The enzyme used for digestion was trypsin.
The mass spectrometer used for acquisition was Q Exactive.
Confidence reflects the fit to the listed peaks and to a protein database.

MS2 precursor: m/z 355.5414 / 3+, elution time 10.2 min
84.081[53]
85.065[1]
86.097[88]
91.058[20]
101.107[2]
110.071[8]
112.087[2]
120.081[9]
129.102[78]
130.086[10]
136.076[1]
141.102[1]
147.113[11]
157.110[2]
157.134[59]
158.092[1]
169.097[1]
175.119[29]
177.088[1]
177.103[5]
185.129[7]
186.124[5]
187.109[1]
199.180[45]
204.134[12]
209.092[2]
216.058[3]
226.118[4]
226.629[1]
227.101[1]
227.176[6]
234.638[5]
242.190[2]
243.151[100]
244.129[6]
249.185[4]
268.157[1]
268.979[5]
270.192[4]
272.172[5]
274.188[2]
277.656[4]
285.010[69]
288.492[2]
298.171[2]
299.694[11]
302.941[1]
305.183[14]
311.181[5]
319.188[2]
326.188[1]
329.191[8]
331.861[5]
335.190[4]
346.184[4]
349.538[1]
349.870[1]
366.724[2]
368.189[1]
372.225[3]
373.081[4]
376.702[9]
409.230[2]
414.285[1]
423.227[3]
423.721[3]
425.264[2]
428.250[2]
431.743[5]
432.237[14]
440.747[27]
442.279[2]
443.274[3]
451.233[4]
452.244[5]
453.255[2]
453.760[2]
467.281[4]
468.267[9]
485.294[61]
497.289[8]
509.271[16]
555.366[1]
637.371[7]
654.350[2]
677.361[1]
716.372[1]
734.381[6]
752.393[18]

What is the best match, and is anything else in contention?
ALKDKGFTGK [99%]

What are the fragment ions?
- 147.113: y1
- 204.134: y2
- 305.183: y3
- 226.629: y4++
- 509.271: y5
- 637.371: y6
- 319.188: y6++
- 752.393: y7
- 376.702: y7++
- 440.747: y8++
- 497.289: y9++
- 331.861: y9+++
- 185.129: b2
- 428.250: b4
- 129.102: y1-H2O
- 130.086: y1-NH3
- 186.124: y2-H2O
- 187.109: y2-NH3
- 734.381: y7-H2O
- 368.189: y7-NH3++
- 431.743: y8-H2O++
- 432.237: y8-NH3++
- 157.134: a2
- 349.538: prec-H2O+++
- 349.870: prec-NH3+++
- 372.225: internal KDK
- 84.081: Imm-K-NH3
- 86.097: Imm-L/I
- 101.107: Imm-K
- 120.081: Imm-F